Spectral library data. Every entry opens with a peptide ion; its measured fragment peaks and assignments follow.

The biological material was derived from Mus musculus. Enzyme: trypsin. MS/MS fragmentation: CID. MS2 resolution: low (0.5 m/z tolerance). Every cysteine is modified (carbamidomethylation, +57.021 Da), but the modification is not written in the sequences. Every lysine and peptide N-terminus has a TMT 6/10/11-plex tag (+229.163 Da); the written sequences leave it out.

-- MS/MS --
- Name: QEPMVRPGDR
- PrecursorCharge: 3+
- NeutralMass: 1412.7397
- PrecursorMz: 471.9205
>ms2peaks
175.20/0.04 y1; 331.34/0.03; 355.75/0.02;
358.24/0.02 b1; 419.45/1.00; 436.74/0.05;
440.19/0.03; 444.29/0.03 y4; 445.88/0.06;
450.54/0.02; 454.02/0.03; 455.39/0.03 y8-H2O++;
457.33/0.01; 457.99/0.01; 459.36/0.01;
463.16/0.11; 464.38/0.24 y8++; 465.92/0.05 prec-H2O+++;
485.86/0.03 b6++; 487.30/0.11 b2; 488.32/0.01 b2 iso1;
584.29/0.01; 613.30/0.03; 620.46/0.24 b9++;
629.54/0.09; 710.33/0.01; 715.33/0.02;
753.20/0.01
Confidence: high

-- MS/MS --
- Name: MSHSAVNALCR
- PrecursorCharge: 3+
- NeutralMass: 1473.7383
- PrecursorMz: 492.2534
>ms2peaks
279.21/0.03; 293.21/0.05 b3++; 313.80/0.01;
322.73/0.02; 327.92/0.04; 335.27/0.02;
336.85/0.09 b4++; 349.83/0.01; 358.40/0.02;
363.38/0.13 b5-H2O++; 372.39/0.17 b5++ or y10+++; 391.37/0.02;
407.88/0.06; 413.04/0.02; 421.83/0.14 b6++;
445.92/0.03 y8++; 448.24/0.07; 457.04/0.04;
459.34/0.02; 464.89/0.01; 465.96/0.03;
471.14/0.05; 474.25/0.01; 475.79/0.02;
478.87/0.10 b7++; 480.62/0.06; 483.26/0.02;
485.82/0.03; 486.44/1.00 prec-H2O+++; 487.59/0.02;
514.40/0.09 y9++ or b8++; 519.22/0.05 y4; 539.17/0.02;
570.83/0.01; 585.20/0.04 b3; 633.25/0.16 y5;
634.18/0.04 y5 iso1; 651.00/0.02; 726.25/0.01;
732.36/0.08 y6; 733.24/0.02 y6 iso1; 743.37/0.01 b5;
803.34/0.04 y7; 804.41/0.01 y7 iso1; 890.34/0.02 y8;
891.41/0.01 y8 iso1
Confidence: high

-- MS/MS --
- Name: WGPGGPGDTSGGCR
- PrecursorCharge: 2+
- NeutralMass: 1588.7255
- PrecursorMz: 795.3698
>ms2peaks
230.22/0.06; 327.13/0.01; 388.07/0.06 a1;
392.19/0.02; 416.08/0.22 b1; 432.31/0.02;
449.14/0.02; 453.50/0.02 y9++; 463.03/0.01;
473.08/0.14 b2; 515.25/0.01; 519.20/0.01;
536.15/0.04 y5; 546.48/0.03; 574.18/0.05;
575.27/0.04; 587.39/0.01; 593.07/0.02;
599.10/0.01; 601.98/0.02; 606.94/0.01;
609.03/0.01; 619.19/0.02 y6-H2O; 620.13/0.05 y6-NH3;
627.33/0.06; 632.26/0.02; 636.38/0.02;
637.08/1.00 y6; 638.03/0.16 y6 iso1; 638.93/0.02;
656.12/0.02; 665.95/0.01; 684.13/0.18 b5;
687.74/0.01; 702.86/0.03; 718.93/0.02;
733.19/0.02; 734.16/0.02 y7-H2O; 735.19/0.02;
740.68/0.06; 742.16/0.04; 742.81/0.02;
749.77/0.13; 752.10/0.02 y7; 754.69/0.02;
759.53/0.02; 760.37/0.46; 761.66/0.01;
763.25/0.04 b6-H2O; 764.52/0.06; 768.21/0.02;
770.71/0.04; 773.33/0.10; 774.02/0.04;
775.23/0.04; 777.13/0.09; 780.12/0.04;
782.03/0.01; 784.53/0.02; 786.22/0.33 prec-H2O++;
787.03/0.04; 824.17/0.02; 838.16/0.05 b7;
856.28/0.03; 865.21/0.02; 872.32/0.05;
888.14/0.02; 889.10/0.01; 896.18/0.03;
906.11/0.07 y9; 928.06/0.01; 945.28/0.02 y10-H2O;
953.26/0.96 b8; 954.45/0.09 b8 iso1; 963.13/0.06 y10;
970.83/0.01; 1016.75/0.02; 1020.20/0.04 y11;
1054.33/0.07 b9; 1068.61/0.01; 1117.33/0.27 y12;
1118.20/0.07 y12 iso1; 1141.18/0.05; 1156.30/0.02 y13-H2O;
1157.97/0.01; 1174.38/0.56 y13; 1176.35/0.02;
1198.50/0.04 b11; 1255.39/0.03 b12; 1360.27/0.07;
1360.96/0.03; 1396.18/0.03; 1415.25/0.02;
1417.43/0.02; 1431.24/0.04; 1432.40/0.12;
1433.48/0.08; 1434.69/0.04; 1435.54/0.05;
1436.24/0.02
Confidence: high